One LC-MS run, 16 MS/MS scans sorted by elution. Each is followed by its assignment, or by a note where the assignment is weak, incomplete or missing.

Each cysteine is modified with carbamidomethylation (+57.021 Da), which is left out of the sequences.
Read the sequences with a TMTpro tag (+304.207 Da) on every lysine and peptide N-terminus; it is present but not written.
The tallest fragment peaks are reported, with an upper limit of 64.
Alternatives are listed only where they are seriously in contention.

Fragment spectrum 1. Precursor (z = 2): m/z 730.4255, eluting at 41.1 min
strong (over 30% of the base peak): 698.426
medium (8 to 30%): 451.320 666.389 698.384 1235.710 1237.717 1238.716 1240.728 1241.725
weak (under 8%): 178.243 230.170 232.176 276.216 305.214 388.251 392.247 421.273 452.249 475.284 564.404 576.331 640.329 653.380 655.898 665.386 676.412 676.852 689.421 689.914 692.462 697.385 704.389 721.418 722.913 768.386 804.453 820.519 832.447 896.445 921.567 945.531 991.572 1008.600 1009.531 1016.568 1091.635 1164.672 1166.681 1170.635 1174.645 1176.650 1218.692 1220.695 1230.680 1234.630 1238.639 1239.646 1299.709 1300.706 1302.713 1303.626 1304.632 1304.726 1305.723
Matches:
  M[Oxidation]STQQIK	high, 90%
Monoisotopic mass: 1458.8361 Da; Intensity explained: 47%; Cleavage: one end was not made by the enzyme; Order not shown by the fragments: none
Peak identities:
* 305.214 = tag ion
* 451.320 = y1
* 452.249 = b1
* 475.284 = b2-64
* 564.404 = y2
* 576.331 = b3-64
* 640.329 = b3
* 692.462 = y3
* 698.426 = parent-64^2
* 704.389 = b4-64
* 721.418 = parent-18^2
* 768.386 = b4
* 820.519 = y4
* 832.447 = b5-64
* 896.445 = b5
* 921.567 = y5
* 945.531 = b6-64
* 991.572 = y6-17
* 1008.600 = y6
* 1009.531 = b6

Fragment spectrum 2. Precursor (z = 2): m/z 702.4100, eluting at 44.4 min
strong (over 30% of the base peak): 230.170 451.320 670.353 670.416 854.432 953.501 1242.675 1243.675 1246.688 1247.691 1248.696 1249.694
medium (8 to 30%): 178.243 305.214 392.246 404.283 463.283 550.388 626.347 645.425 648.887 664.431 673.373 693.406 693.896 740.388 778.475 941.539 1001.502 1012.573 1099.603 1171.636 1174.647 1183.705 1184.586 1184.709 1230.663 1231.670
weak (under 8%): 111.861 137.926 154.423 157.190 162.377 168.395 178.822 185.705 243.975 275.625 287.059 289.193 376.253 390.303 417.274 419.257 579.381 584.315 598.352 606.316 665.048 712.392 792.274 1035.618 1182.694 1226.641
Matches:
  SAYNNVK	very high, 99%
Monoisotopic mass: 1402.8066 Da; Intensity explained: 30%; Cleavage: one end was not made by the enzyme; Order not shown by the fragments: none
Peak identities:
* 305.214 = tag ion
* 392.246 = b1
* 451.320 = y1
* 463.283 = b2
* 550.388 = y2
* 598.352 = a3
* 626.347 = b3
* 664.431 = y3
* 693.406 = parent-18^2
* 693.896 = parent-17^2
* 712.392 = a4
* 740.388 = b4
* 778.475 = y4
* 854.432 = b5
* 941.539 = y5
* 953.501 = b6
* 1012.573 = y6

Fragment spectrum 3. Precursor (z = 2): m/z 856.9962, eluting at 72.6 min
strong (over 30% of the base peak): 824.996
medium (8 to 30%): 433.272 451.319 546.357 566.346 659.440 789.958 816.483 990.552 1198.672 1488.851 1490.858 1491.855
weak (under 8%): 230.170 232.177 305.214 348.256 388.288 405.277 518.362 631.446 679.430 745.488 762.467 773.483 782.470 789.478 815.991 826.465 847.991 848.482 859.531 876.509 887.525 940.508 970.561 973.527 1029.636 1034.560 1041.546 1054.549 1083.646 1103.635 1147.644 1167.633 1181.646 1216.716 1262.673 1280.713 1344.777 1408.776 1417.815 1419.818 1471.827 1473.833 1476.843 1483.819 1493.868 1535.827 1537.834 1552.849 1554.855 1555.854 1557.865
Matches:
  QLINNM[Oxidation]LDK	very high, 99%
Monoisotopic mass: 1711.9788 Da; Intensity explained: 67%; Cleavage: one end was not made by the enzyme; Order not shown by the fragments: none
Peak identities:
* 305.214 = tag ion
* 405.277 = a1
* 433.272 = b1
* 451.319 = y1
* 518.362 = a2
* 546.357 = b2
* 566.346 = y2
* 631.446 = a3
* 659.440 = b3
* 679.430 = y3
* 745.488 = a4
* 762.467 = y4-64
* 773.483 = b4
* 824.996 = parent-64^2
* 826.465 = y4
* 847.991 = parent-18^2
* 848.482 = parent-17^2
* 859.531 = a5
* 876.509 = y5-64
* 887.525 = b5
* 940.508 = y5
* 970.561 = b6-64
* 990.552 = y6-64
* 1034.560 = b6
* 1054.549 = y6
* 1083.646 = b7-64
* 1103.635 = y7-64
* 1147.644 = b7
* 1167.633 = y7
* 1198.672 = b8-64
* 1216.716 = y8-64
* 1262.673 = b8
* 1280.713 = y8

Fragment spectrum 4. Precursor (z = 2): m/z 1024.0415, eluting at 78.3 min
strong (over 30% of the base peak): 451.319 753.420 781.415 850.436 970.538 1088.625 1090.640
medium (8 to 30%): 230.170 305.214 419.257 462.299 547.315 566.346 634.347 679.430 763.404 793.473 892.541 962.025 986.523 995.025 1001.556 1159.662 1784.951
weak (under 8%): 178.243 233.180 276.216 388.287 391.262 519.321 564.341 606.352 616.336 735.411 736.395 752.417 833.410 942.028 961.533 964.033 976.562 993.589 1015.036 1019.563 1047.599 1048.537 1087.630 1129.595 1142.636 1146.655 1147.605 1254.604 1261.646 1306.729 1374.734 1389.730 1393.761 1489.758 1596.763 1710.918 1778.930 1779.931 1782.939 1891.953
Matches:
  NQSFCP[Oxidation]TVNLDK	moderate, 75%
  none of these	very low, 25%
Peak identities:
* 305.214 = tag ion
* 391.262 = a1
* 419.257 = b1
* 451.319 = y1
* 519.321 = a2
* 547.315 = b2
* 566.346 = y2
* 606.352 = a3
* 616.336 = b3-18
* 634.347 = b3
* 679.430 = y3
* 753.420 = a4
* 763.404 = b4-18
* 781.415 = b4
* 793.473 = y4
* 892.541 = y5
* 976.562 = y6-17
* 993.589 = y6
* 1015.036 = parent-18^2
* 1088.625 = y7-18
* 1254.604 = b8
* 1596.763 = b11

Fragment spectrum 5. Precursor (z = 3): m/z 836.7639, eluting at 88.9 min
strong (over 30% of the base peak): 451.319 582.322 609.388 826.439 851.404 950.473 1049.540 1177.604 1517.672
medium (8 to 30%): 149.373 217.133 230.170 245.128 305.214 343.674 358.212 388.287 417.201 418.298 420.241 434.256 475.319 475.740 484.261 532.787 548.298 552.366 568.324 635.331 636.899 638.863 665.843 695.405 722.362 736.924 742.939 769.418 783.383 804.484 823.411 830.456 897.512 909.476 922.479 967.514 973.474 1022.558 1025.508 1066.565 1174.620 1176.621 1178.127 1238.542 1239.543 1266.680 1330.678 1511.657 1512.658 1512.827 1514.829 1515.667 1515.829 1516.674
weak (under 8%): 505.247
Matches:
  ENSSEVVQPFLM[Oxidation]GCGTK via the M+1 peak	very high, 99%
Monoisotopic mass: 2506.2693 Da; Intensity explained: 56%; Order not shown by the fragments: P9-L11
Peak identities:
* 217.133 = internal PF-28
* 245.128 = internal PF
* 305.214 = tag ion
* 358.212 = internal PFL
* 434.256 = b1
* 451.319 = y1
* 505.247 = internal PFLM[Oxidation]
* 548.298 = b2
* 552.366 = y2
* 609.388 = y3
* 635.331 = b3
* 665.843 = y9^2
* 722.362 = b4
* 769.418 = y4
* 823.411 = a5
* 826.439 = y5
* 851.404 = b5
* 909.476 = y6-64
* 922.479 = a6
* 950.473 = b6
* 973.474 = y6
* 1022.558 = y7-64
* 1049.540 = b7
* 1177.604 = b8
* 1266.680 = y9-64
* 1330.678 = y9

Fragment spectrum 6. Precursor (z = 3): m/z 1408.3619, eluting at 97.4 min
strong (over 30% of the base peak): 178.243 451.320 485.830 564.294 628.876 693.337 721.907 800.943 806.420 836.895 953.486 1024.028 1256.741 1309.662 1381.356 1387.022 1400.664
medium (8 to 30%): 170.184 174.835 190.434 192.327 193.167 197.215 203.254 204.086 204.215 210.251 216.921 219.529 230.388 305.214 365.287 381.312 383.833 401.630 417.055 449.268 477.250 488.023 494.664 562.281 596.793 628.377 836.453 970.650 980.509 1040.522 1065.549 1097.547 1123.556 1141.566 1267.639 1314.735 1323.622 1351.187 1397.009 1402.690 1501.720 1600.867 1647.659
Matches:
  GSDELFSTCVTNGPFIM[Oxidation]SSNSASAAN[Deamidated]GNDSKK	very high, 98%
Monoisotopic mass: 4222.0616 Da; Intensity explained: 60%; Order not shown by the fragments: G1-S2, C9-V10, N12-I16, S19-S21, S23-A24, A25-N26, G27-D29, S30-K31
Peak identities:
* 305.214 = tag ion
* 449.268 = b2
* 451.320 = y1
* 485.830 = y3^2
* 564.294 = b3
* 628.876 = y6^2
* 693.337 = b4
* 721.907 = y8^2
* 800.943 = y10^2
* 806.420 = b5
* 836.453 = y11^2
* 953.486 = b6
* 970.650 = y3
* 980.509 = y14^2
* 1024.028 = y15^2
* 1040.522 = b7
* 1065.549 = y16-64^2
* 1097.547 = y16^2
* 1123.556 = b8-18
* 1141.566 = b8
* 1256.741 = y6
* 1267.639 = y19-17^2
* 1387.022 = parent-64^3
* 1400.664 = b10
* 1402.690 = parent-17^3
* 1501.720 = b11
* 1600.867 = y10

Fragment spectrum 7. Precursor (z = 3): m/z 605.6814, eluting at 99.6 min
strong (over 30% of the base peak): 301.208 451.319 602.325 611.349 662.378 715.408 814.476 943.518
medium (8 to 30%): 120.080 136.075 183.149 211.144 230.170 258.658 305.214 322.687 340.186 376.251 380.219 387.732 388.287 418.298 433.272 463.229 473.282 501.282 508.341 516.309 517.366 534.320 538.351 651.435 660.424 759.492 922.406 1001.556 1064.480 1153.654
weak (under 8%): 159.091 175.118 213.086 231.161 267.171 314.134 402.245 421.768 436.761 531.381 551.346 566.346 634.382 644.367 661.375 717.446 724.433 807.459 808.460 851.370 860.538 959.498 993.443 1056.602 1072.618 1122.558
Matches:
  AGTQPLEVLEAVQR	very high, 99%
Monoisotopic mass: 1814.0223 Da; Intensity explained: 42%; Cleavage: one end was not made by the enzyme; Order not shown by the fragments: V12-Q13
Peak identities:
* 175.118 = y1
* 305.214 = tag ion
* 340.186 = internal PLE
* 376.251 = b1
* 402.245 = y3
* 433.272 = b2
* 473.282 = y4
* 516.309 = b3-18
* 534.320 = b3
* 602.325 = y5
* 634.382 = a4
* 644.367 = b4-18
* 662.378 = b4
* 715.408 = y6
* 814.476 = y7
* 943.518 = y8
* 1001.556 = b7
* 1056.602 = y9
* 1153.654 = y10

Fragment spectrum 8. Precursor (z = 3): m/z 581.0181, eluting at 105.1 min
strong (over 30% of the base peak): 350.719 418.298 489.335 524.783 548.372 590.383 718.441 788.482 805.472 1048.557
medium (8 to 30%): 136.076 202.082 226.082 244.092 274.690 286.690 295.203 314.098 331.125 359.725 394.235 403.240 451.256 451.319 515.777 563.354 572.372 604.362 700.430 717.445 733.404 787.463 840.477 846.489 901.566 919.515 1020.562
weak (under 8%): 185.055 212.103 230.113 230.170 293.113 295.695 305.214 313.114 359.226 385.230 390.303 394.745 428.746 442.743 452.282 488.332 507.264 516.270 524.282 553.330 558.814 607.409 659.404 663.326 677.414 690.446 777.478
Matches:
  LADLAIYEPK	very high, 99%
Monoisotopic mass: 1740.0319 Da; Intensity explained: 34%; Cleavage: one end was not made by the enzyme; Order not shown by the fragments: none
Peak identities:
* 136.076 = imm(Y)
* 274.690 = y2^2
* 305.214 = tag ion
* 390.303 = a1
* 418.298 = b1
* 451.319 = y1
* 489.335 = b2
* 548.372 = y2
* 604.362 = b3
* 659.404 = y3-18
* 677.414 = y3
* 717.445 = b4
* 788.482 = b5
* 840.477 = y4
* 901.566 = b6

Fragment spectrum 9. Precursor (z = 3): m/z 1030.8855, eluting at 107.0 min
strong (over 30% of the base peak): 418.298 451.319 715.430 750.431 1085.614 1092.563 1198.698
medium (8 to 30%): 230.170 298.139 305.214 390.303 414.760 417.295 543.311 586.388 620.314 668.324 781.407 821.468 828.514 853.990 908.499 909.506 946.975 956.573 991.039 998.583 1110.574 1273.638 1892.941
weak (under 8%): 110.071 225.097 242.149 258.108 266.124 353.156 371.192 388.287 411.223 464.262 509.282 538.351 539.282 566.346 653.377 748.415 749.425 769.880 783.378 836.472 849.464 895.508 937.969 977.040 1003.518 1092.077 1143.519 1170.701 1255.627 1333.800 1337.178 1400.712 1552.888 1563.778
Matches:
  LPAELQELPGLSHQYW[Oxidation]SAPSDK	high, 90%
Monoisotopic mass: 3089.6319 Da; Intensity explained: 83%; Order not shown by the fragments: P2-A3, P9-S12, H13-Q14
Peak identities:
* 110.071 = imm(H)
* 225.097 = internal SH
* 242.149 = internal LQ
* 258.108 = internal QE
* 266.124 = internal HQ
* 298.139 = internal PAE
* 305.214 = tag ion
* 353.156 = internal SHQ
* 371.192 = internal ELQ
* 390.303 = a1
* 411.223 = internal PAEL
* 418.298 = b1
* 451.319 = y1
* 539.282 = internal PAELQ
* 566.346 = y2
* 586.388 = b3
* 620.314 = internal PGLSHQ
* 653.377 = y3
* 668.324 = internal PAELQE
* 715.430 = b4
* 750.431 = y4
* 769.880 = y10^2
* 821.468 = y5
* 828.514 = b5
* 836.472 = b13-18^2
* 908.499 = y6
* 909.506 = b14^2
* 937.969 = y14-18^2
* 946.975 = y14^2
* 956.573 = b6
* 991.039 = b15^2
* 1003.518 = y15^2
* 1085.614 = b7
* 1092.077 = b16^2
* 1092.563 = y7-18
* 1110.574 = y7
* 1170.701 = a8
* 1198.698 = b8
* 1255.627 = y8-18
* 1273.638 = y8
* 1337.178 = y21^2
* 1552.888 = b12
* 1892.941 = y14

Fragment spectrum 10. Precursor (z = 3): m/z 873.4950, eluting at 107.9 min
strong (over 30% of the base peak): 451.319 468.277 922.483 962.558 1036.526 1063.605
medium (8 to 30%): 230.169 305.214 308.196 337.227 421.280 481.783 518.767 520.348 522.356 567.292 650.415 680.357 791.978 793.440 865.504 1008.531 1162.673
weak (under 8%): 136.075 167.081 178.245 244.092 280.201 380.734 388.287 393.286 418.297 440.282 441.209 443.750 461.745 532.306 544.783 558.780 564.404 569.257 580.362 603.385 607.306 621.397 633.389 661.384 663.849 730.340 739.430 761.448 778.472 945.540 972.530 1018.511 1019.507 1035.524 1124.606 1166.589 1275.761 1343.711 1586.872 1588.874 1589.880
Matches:
  YPDLENPPLLVTPSQQAK	very high, 99%
Monoisotopic mass: 2617.4612 Da; Intensity explained: 78%; Cleavage: one end was not made by the enzyme; Order not shown by the fragments: P2-D3, P7-L9
Peak identities:
* 136.075 = imm(Y)
* 244.092 = internal EN
* 305.214 = tag ion
* 308.196 = internal PPL
* 421.280 = internal PPLL
* 440.282 = a1
* 441.209 = internal PSQQ
* 451.319 = y1
* 468.277 = b1
* 481.783 = y6^2
* 520.348 = internal PPLLV
* 522.356 = y2
* 532.306 = y7^2
* 569.257 = internal PDLEN
* 621.397 = internal PPLLVT
* 633.389 = y3-17
* 650.415 = y3
* 680.357 = b3
* 761.448 = y4-17
* 778.472 = y4
* 791.978 = y12^2
* 793.440 = b4
* 865.504 = y5
* 922.483 = b5
* 962.558 = y6
* 1008.531 = a6
* 1018.511 = b6-18
* 1019.507 = b6-17
* 1036.526 = b6
* 1063.605 = y7
* 1162.673 = y8
* 1275.761 = y9
* 1343.711 = b9

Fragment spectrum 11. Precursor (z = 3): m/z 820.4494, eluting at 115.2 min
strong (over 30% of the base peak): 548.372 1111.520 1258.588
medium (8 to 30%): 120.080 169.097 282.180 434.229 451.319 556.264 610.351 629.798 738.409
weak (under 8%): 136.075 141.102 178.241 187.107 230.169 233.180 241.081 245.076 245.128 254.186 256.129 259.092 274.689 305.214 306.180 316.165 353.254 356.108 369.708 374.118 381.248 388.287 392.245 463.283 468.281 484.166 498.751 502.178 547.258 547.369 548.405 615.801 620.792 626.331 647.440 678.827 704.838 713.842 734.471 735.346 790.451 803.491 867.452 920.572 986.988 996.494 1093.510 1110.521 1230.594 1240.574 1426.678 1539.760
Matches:
  SAFQEEDFPALVSSVPK	very high, 99%
Monoisotopic mass: 2458.3241 Da; Intensity explained: 80%; Order not shown by the fragments: P9-A10, V12-S13
Peak identities:
* 120.080 = imm(F)
* 141.102 = internal PA-28
* 169.097 = internal PA
* 187.107 = internal VS
* 241.081 = internal EE-18
* 245.076 = internal ED
* 245.128 = internal FP
* 259.092 = internal EE
* 274.689 = y2^2
* 282.180 = internal PAL
* 305.214 = tag ion
* 316.165 = internal FPA
* 356.108 = internal EED-18
* 374.118 = internal EED
* 381.248 = internal PALV
* 392.245 = b1
* 451.319 = y1
* 463.283 = b2
* 468.281 = internal PALVS
* 502.178 = internal QEED
* 548.372 = y2
* 610.351 = b3
* 647.440 = y3
* 734.471 = y4
* 738.409 = b4
* 803.491 = y5-18
* 867.452 = b5
* 920.572 = y6
* 996.494 = b6
* 1093.510 = b7-18
* 1111.520 = b7
* 1230.594 = a8
* 1240.574 = b8-18
* 1258.588 = b8
* 1426.678 = b10
* 1539.760 = b11

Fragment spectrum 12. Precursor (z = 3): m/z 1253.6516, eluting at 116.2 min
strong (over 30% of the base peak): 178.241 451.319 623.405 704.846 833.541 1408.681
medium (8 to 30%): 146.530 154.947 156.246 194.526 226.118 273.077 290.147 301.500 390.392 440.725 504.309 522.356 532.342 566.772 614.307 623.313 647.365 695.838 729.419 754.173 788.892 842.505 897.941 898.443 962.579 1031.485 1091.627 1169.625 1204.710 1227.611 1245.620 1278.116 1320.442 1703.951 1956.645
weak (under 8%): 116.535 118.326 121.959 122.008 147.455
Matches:
  QVDCSHTLYPAFALM[Oxidation]GSGGIQLEEPITAK via the M+1 peak	very high, 98%
Monoisotopic mass: 3756.9352 Da; Intensity explained: 66%; Order not shown by the fragments: Q1-V2, C4-H6, P10-A11, F12-A13, L14-M15, G16-Q21, P25-I26
Peak identities:
* 451.319 = y1
* 522.356 = y2
* 532.342 = b2
* 566.772 = b7^2
* 614.307 = b8-18^2
* 623.313 = b8^2
* 623.405 = y3
* 647.365 = b3
* 695.838 = b9-18^2
* 704.846 = b9^2
* 788.892 = b11^2
* 833.541 = y5
* 897.941 = b13^2
* 898.443 = b13^2 isotope
* 962.579 = y6
* 1031.485 = b6
* 1091.627 = y7
* 1204.710 = y8
* 1227.611 = b8-18
* 1245.620 = b8
* 1408.681 = b9
* 1703.951 = y14

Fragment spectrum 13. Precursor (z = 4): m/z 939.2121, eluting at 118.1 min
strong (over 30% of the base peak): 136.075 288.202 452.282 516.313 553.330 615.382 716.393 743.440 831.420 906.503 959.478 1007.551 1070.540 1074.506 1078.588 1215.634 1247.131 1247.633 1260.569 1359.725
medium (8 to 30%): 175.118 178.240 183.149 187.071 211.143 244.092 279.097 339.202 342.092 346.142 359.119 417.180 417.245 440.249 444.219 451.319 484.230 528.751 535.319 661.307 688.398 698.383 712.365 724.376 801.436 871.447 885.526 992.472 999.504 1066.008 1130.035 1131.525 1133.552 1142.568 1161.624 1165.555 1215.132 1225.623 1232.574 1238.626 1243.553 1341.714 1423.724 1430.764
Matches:
  FTYDQDGEPIQTFHFQAPTM[Oxidation]ATYQVVELR via the M+1 peak	very high, 98%
Monoisotopic mass: 3751.8153 Da; Intensity explained: 89%; Order not shown by the fragments: P9-H14, P18-T19
Peak identities:
* 136.075 = imm(Y)
* 175.118 = y1
* 183.149 = internal PI-28
* 187.071 = internal GE
* 211.143 = internal PI
* 244.092 = internal DQ
* 279.097 = internal YD
* 288.202 = y2
* 339.202 = internal PIQ
* 346.142 = internal PTM[Oxidation]
* 359.119 = internal DQD
* 417.180 = internal APTM[Oxidation]
* 417.245 = y3
* 440.249 = internal PIQT
* 452.282 = b1
* 484.230 = internal HFQA
* 516.313 = y4
* 535.319 = b2-18
* 553.330 = b2
* 615.382 = y5
* 688.398 = a3
* 698.383 = b3-18
* 712.365 = y12^2
* 716.393 = b3
* 724.376 = internal PIQTFH
* 743.440 = y6
* 831.420 = b4
* 906.503 = y7
* 959.478 = b5
* 992.472 = b14^2
* 1007.551 = y8
* 1066.008 = b15^2
* 1074.506 = b6
* 1078.588 = y9
* 1130.035 = b16^2
* 1131.525 = b7
* 1133.552 = y19-17^2
* 1161.624 = y10-64
* 1165.555 = b17^2
* 1215.132 = y21-64^2
* 1215.634 = y21-64^2 isotope
* 1225.623 = y10
* 1232.574 = a8
* 1238.626 = y21-17^2
* 1243.553 = b8-17
* 1247.131 = y21^2
* 1247.633 = y21^2 isotope
* 1260.569 = b8
* 1359.725 = y12-64
* 1423.724 = y12
* 1430.764 = y13-64

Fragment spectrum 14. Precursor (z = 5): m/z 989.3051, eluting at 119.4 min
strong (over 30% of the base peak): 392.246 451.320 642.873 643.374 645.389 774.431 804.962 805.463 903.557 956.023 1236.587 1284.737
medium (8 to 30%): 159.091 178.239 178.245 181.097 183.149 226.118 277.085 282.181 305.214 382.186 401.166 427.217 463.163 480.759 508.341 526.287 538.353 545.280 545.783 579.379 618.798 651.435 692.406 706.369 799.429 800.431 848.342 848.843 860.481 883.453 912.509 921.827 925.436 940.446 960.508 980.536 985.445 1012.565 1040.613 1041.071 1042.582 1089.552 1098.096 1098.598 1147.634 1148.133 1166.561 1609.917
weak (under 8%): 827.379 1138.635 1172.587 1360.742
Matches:
  SPGVEWEM[Oxidation]PLATDSPTSDPTEVVNGISSQPQVPFHPNLQK via the M+2 peak	very high, 98%
Monoisotopic mass: 4939.4835 Da; Intensity explained: 75%; Order not shown by the fragments: P2-V4, P9-D18, P19-V22, S28-Q29, P30-Q31, P33-F34, P36-L38
Peak identities:
* 159.091 = imm(W)
* 226.118 = internal QP
* 277.085 = internal EM[Oxidation]
* 282.181 = internal PLA
* 305.214 = tag ion
* 382.186 = internal PFH
* 392.246 = b1
* 401.166 = internal TDSP
* 427.217 = internal PTEV
* 451.320 = y1
* 463.163 = internal WEM[Oxidation]
* 526.287 = internal PTEVV
* 579.379 = y2
* 642.873 = y8^2
* 643.374 = y8^2 isotope
* 645.389 = b4
* 692.406 = y9^2
* 706.369 = internal PQVPFH
* 774.431 = b5
* 804.962 = y11^2
* 805.463 = y11^2 isotope
* 860.481 = y12-17^2
* 903.557 = y5
* 912.509 = y13^2
* 956.023 = y14^2
* 960.508 = b6
* 1012.565 = y15^2
* 1040.613 = y6
* 1041.071 = y16^2
* 1089.552 = b7
* 1098.096 = y17^2
* 1098.598 = y17^2 isotope
* 1138.635 = y18-18^2
* 1147.634 = y18^2
* 1148.133 = y18^2 isotope
* 1172.587 = b8-64
* 1236.587 = b8
* 1284.737 = y8
* 1360.742 = y22^2

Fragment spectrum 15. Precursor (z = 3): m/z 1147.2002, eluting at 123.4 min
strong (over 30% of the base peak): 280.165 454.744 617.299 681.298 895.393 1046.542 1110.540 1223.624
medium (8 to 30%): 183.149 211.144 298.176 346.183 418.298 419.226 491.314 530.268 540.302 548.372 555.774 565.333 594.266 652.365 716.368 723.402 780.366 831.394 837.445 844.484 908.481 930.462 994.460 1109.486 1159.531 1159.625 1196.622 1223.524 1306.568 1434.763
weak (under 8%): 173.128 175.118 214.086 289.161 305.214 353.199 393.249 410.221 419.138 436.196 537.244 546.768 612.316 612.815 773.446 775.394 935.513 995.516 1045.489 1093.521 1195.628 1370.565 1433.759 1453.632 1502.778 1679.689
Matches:
  LM[Oxidation]SANASDLPLSIECFMNDVDVSGTM[Dioxidation]NR	very low, 20%
  LM[Oxidation]SANASDLPLSIECFM[Dioxidation]NDVDVSGTMNR	very low, 15%
  none of these	moderate, 65%
Peak identities (first sequence):
* 175.118 = y1
* 280.165 = internal PLS-18
* 289.161 = y2
* 298.176 = internal PLS
* 305.214 = tag ion
* 418.298 = b1
* 540.302 = internal PLSIE
* 565.333 = b2
* 652.365 = b3
* 723.402 = b4
* 773.446 = b5-64
* 837.445 = b5
* 844.484 = b6-64
* 908.481 = b6
* 995.516 = b7
* 1046.542 = b8-64
* 1093.521 = b8-17
* 1110.540 = b8
* 1159.625 = b9-64
* 1195.628 = a9
* 1196.622 = a9 isotope
* 1223.624 = b9
* 1370.565 = y12
* 1433.759 = b11
* 1434.763 = b11 isotope
* 1502.778 = b12-18

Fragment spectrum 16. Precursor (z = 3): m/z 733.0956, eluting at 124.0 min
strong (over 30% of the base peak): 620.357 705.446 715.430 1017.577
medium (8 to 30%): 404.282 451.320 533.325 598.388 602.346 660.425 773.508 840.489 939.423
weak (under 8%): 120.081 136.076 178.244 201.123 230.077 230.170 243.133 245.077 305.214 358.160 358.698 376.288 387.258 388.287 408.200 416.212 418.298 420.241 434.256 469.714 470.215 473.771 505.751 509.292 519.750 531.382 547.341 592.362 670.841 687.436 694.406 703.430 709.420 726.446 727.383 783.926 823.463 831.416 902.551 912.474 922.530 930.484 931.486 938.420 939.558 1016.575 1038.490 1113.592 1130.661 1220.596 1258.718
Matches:
  LLEIEDLQVNQFK	very high, 99%
Monoisotopic mass: 2196.2651 Da; Intensity explained: 31%; Cleavage: one end was not made by the enzyme; Order not shown by the fragments: none
Peak identities:
* 120.081 = imm(F)
* 305.214 = tag ion
* 358.160 = internal IED
* 418.298 = b1
* 451.320 = y1
* 531.382 = b2
* 598.388 = y2
* 660.425 = b3
* 709.420 = y3-17
* 726.446 = y3
* 773.508 = b4
* 823.463 = y4-17
* 840.489 = y4
* 902.551 = b5
* 922.530 = y5-17
* 939.558 = y5
* 1017.577 = b6
* 1130.661 = b7
* 1258.718 = b8

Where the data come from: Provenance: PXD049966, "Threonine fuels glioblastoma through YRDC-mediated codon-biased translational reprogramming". Sampled organism(s): Homo sapiens. The protein sample was treated with trypsin for digestion. The mass spectrometer used was Orbitrap Fusion Lumos, with HCD as the fragmentation method.